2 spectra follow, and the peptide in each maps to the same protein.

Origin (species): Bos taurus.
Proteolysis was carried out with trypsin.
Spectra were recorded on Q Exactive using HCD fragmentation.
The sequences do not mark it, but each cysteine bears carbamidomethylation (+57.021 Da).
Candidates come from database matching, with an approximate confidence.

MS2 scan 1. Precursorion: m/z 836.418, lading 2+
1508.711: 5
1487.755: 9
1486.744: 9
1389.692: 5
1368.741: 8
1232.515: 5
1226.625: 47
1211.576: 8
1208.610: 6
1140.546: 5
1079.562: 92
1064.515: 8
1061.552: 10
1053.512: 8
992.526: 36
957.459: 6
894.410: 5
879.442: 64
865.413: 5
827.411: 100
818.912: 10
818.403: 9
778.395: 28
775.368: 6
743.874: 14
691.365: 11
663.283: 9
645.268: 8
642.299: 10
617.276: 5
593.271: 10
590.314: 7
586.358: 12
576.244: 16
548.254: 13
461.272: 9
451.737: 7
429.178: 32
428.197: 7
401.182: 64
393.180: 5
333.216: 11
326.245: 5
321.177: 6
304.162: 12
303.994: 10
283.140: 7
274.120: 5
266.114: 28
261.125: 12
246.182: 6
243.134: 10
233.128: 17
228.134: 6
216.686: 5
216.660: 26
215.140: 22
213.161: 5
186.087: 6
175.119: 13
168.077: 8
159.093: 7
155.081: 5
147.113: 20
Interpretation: QGPYFSLTSTEQSVK 0.99
Labelled peaks: 147.11 y1, 155.08 internal-GP, 168.08 b2-H2O, 186.09 b2, 215.14 internal-LT, 233.13 internal-PY-CO, 246.18 y2, 261.13 internal-PY, 266.11 b3-NH3, 283.14 b3, 333.22 y3, 428.20 b4-H2O, 429.18 b4-NH3, 461.27 y4, 576.24 b5-NH3, 590.31 y5, 593.27 b5, 663.28 b6-NH3, 691.37 y6, 743.87 y13²⁺, 778.40 y7, 827.41 p-H2O²⁺, 879.44 y8, 992.53 y9, 1061.55 y10-H2O, 1064.52 b10-H2O, 1079.56 y10, 1208.61 y11-H2O, 1226.63 y11, 1389.69 y12, 1486.74 y13, 1487.76 y13 13C

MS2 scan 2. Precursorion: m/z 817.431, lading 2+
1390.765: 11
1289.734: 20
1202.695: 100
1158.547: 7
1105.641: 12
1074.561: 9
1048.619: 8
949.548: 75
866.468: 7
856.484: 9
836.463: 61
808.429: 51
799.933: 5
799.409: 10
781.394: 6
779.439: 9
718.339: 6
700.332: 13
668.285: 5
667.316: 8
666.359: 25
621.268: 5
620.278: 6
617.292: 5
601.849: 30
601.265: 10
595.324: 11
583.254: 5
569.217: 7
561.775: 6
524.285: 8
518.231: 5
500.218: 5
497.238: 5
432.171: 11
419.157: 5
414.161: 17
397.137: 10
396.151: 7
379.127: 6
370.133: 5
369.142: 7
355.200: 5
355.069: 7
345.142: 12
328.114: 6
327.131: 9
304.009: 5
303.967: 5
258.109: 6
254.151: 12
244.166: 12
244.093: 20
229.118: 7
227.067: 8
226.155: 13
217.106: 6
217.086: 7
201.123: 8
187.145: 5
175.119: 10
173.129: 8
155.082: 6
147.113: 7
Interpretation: QDTSPGVLGLAASYVR 0.99
Labelled peaks: 155.08 internal-PG, 175.12 y1, 227.07 b2-NH3, 244.09 b2, 254.15 internal-PGV, 327.13 b3-H2O, 328.11 b3-NH3, 345.14 b3, 414.16 b4-H2O, 432.17 b4, 524.29 y4, 569.22 b6-NH3, 595.32 y5, 601.85 y12²⁺, 666.36 y6, 668.29 b7-NH3, 779.44 y7, 808.43 p-H2O²⁺, 836.46 y8, 949.55 y9, 1048.62 y10, 1105.64 y11, 1202.70 y12, 1289.73 y13, 1390.77 y14

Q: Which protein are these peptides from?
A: Nidogen-2 (NID2, A7E306).

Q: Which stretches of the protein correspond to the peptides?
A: QDTSPGVLGLAASYVR (126-141), QGPYFSLTSTEQSVK (239-253).

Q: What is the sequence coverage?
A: 31/1305 residues (2%).